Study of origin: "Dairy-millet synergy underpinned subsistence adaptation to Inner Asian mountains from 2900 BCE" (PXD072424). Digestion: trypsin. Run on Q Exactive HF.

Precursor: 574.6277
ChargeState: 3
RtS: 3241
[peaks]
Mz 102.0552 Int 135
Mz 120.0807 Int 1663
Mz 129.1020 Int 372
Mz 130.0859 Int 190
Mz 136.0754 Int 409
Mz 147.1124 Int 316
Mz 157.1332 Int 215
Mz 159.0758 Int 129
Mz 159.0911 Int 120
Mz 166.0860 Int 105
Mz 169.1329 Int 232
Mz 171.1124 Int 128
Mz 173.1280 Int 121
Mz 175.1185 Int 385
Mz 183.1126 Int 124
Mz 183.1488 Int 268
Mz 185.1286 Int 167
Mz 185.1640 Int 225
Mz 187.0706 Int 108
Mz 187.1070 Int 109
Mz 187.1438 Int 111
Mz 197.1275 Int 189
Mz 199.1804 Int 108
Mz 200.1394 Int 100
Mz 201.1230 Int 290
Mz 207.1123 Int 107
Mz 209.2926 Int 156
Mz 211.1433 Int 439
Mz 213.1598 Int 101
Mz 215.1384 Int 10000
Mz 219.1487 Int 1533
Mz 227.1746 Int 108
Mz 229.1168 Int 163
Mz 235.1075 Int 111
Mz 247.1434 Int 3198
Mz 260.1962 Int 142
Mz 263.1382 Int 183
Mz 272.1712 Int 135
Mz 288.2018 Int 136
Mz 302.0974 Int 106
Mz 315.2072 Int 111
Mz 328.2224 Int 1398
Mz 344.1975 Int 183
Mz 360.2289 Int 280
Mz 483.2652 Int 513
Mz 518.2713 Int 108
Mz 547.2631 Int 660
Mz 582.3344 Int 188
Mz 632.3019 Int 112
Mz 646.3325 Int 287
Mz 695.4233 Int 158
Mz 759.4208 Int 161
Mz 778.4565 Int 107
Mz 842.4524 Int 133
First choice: VFDGVNLAM(+15.99)LVGAM(+15.99)PR [highly likely]
PTMs: oxidation on M9 and oxidation on M14 | Elemental formula: C75H124N20O22S2 | Calculated mass: 1720.8640 Da | Explained intensity: 33% | Backbone bonds with an ion: 7 of 15 | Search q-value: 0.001 | Order not fixed by the main ion series: V1-F2, D3-N6, L7-M9, G12-M14
Peak labels: 247.14 (b2), 120.08 (imm. F), 219.15 (a2), 547.26 (y5), 483.27 (y5-CH4SO), 175.12 (y1), 646.33 (y6), 582.33 (y6-CH4SO), 759.42 (y7), 272.17 (y2), 842.45 (y8-CH4SO), 632.30 (b6)